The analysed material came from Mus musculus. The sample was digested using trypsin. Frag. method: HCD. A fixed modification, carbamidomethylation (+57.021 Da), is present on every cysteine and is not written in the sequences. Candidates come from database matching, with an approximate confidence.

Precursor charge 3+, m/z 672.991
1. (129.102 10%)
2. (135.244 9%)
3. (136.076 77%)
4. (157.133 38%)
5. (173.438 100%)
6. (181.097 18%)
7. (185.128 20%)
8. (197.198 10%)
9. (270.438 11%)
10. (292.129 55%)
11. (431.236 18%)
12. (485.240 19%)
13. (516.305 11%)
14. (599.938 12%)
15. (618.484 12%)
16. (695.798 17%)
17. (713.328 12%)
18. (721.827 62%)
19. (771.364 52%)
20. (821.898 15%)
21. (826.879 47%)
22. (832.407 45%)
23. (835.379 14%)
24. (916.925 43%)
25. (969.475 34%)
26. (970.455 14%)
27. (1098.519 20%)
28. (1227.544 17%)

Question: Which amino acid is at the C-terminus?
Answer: Arginine [R].

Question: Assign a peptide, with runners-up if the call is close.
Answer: ALYQVSQEEHCQLQQR
Match confidence: 0.99
Lower-ranked matches: none

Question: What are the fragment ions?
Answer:
- 136.076: imm(Y)
- 157.133: a(2)
- 185.128: b(2)
- 292.129: internal YQ
- 431.236: y(3)
- 485.240: y(7)++
- 721.827: y(11)++
- 771.364: y(12)++
- 826.879: y(13)-NH3++
- 832.407: y(6)
- 835.379: y(13)++
- 916.925: y(14)++
- 969.475: y(7)
- 1098.519: y(8)
- 1227.544: y(9)

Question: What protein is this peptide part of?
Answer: Coiled-coil domain-containing protein 136 (Ccdc136, Q3TVA9), residues 860 to 875.